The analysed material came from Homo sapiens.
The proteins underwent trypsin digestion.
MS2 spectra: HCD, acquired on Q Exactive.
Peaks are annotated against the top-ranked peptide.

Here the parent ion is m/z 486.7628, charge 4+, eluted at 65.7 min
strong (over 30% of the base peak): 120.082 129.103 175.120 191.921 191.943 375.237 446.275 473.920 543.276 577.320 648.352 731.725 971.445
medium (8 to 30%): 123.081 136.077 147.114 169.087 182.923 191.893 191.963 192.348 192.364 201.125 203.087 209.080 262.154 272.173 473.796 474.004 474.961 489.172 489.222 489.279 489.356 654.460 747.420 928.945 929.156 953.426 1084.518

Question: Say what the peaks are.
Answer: 175.120 -> y1 | 262.154 -> y2 | 375.237 -> y3 | 446.275 -> y4 | 577.320 -> y5 | 648.352 -> y6 | 747.420 -> y7 | 543.276 -> b5 | 971.445 -> b9 | 1084.518 -> b10 | 953.426 -> b9-H2O | 201.125 -> LS internal | 203.087 -> AM internal

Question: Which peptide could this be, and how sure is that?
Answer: KVDEAPSEDLLVAMALSR
Estimated confidence: 0.99